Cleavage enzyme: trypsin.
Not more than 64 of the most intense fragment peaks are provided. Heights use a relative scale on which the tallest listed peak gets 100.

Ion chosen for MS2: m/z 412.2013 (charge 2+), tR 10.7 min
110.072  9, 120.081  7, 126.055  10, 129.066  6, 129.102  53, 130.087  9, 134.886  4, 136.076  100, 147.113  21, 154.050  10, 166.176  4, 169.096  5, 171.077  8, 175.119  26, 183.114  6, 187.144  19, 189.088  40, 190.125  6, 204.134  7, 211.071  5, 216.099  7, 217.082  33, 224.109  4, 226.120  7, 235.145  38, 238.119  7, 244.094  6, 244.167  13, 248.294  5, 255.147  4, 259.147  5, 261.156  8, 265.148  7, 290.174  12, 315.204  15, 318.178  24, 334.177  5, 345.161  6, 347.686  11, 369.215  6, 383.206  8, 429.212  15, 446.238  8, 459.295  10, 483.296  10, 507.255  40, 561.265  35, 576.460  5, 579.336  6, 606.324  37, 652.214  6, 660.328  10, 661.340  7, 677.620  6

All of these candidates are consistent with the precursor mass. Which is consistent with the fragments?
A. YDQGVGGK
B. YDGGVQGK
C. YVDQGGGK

C, sequence YVDQGGGK. Ion matches (b and y): 4 for A, 3 for B and 7 for C.

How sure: firm, 99%
Assignments: 129.102 = y1-H2O, 130.087 = y1-NH3, 136.076 = imm. Y, 147.113 = y1, 204.134 = y2, 235.145 = a2, 261.156 = y3, 318.178 = y4, 429.212 = y5-NH3, 446.238 = y5, 561.265 = y6, 660.328 = y7